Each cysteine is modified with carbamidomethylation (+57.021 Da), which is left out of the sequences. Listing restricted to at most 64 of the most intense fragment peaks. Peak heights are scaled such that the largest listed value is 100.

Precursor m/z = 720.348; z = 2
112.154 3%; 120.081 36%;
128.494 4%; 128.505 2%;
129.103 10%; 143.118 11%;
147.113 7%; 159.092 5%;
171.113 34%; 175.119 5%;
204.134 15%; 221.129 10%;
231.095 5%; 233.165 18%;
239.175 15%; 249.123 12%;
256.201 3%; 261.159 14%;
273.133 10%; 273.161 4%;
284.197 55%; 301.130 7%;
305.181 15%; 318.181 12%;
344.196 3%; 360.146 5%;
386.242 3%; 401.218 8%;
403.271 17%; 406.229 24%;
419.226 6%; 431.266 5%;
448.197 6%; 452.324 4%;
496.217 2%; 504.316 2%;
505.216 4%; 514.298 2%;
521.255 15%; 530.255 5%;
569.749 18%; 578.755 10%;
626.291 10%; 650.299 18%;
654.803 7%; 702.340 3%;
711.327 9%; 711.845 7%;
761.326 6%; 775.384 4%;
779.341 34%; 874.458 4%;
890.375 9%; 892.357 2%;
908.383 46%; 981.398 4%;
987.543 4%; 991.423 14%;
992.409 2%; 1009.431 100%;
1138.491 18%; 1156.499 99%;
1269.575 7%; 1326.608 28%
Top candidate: IGIFTEEEDTTGK [0.99]
Chemical formula: C62H98N14O25; Cleavages seen: 12 of 12; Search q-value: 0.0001; Protein match: Calcium-transporting ATPase (PSYICH_LOCUS15424, A0A9P0DBF1); Organism: Psylliodes chrysocephalus; Observed mass: 1438.681 Da; Stretches of unproven order: none
Identified fragments: {"120.081": "imm F", "129.103": "y1-H2O", "143.118": "a2", "147.113": "y1", "171.113": "b2", "204.134": "y2", "221.129": "int. FT-CO", "231.095": "int. TE", "233.165": "int. IF-CO", "249.123": "int. FT", "256.201": "a3", "261.159": "int. IF", "284.197": "b3", "305.181": "y3", "318.181": "int. GIF", "403.271": "a4", "406.229": "y4", "419.226": "int. GIFT", "431.266": "b4", "496.217": "y9-H2O 2+", "505.216": "y9 2+", "514.298": "b5-H2O", "521.255": "y5", "569.749": "y10-H2O 2+", "578.755": "y10 2+", "626.291": "y11-H2O 2+", "650.299": "y6", "654.803": "y12-H2O 2+", "761.326": "y7-H2O", "779.341": "y7", "890.375": "y8-H2O", "908.383": "y8", "991.423": "y9-H2O", "992.409": "y9-NH3", "1009.431": "y9", "1138.491": "y10-H2O", "1156.499": "y10", "1269.575": "y11", "1326.608": "y12"}

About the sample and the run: The specimen is from Psylliodes chrysocephalus. Sample details: material: whole body, adult females (pool of 4). The proteins had been digested by trypsin. The measurements used Q Exactive as the mass spectrometer and HCD for fragmentation.